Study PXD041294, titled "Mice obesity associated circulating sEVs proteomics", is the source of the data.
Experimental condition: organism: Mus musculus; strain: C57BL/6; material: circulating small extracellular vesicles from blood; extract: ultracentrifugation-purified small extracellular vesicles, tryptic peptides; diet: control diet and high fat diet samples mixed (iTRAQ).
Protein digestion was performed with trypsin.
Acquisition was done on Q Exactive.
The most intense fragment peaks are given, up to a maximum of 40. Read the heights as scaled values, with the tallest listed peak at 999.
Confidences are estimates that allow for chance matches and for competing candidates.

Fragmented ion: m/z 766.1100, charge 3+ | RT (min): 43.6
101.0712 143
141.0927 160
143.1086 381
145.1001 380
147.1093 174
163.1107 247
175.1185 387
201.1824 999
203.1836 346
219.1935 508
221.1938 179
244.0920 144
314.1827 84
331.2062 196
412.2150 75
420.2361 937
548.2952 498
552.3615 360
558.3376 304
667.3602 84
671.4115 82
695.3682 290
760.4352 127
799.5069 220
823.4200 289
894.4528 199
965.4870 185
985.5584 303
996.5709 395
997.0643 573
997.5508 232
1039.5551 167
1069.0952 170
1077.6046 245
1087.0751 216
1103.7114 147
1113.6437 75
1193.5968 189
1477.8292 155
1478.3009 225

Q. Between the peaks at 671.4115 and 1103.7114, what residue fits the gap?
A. Here the gap is 432.2999, a match for lysine (K) with an iTRAQ 8-plex tag with its residue mass of 432.3003.

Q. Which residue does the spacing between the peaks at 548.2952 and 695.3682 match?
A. The separation is 147.0730, consistent with phenylalanine (F) at residue mass 147.0684.

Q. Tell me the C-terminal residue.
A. The residue is arginine (R).

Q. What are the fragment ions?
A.
175.1185  y1
331.2062  y3
558.3376  y5
671.4115  y6
1103.7114  y7
552.3615  y7^2+
420.2361  b1
548.2952  b2
695.3682  b3
823.4200  b4
894.4528  b5
965.4870  b6
1193.5968  b8
314.1827  y3-NH3
667.3602  a3
760.4352  precursor-NH3^3+
101.0712  imm(Q)

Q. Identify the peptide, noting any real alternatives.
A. [+304.2054]-DQFQAALDK[+304.2054]INIGVR [almost certain, 99%]

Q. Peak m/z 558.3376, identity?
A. m/z 558.3376 represents y5, namely the last 5 residues (NIGVR), charge 1+.

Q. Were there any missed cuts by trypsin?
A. 1 in total, after K9.

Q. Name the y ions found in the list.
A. y1, y3, y5, y6 and y7.

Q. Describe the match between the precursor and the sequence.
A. Using the theoretical m/z of 766.1126, one obtains an error of -3.4 ppm.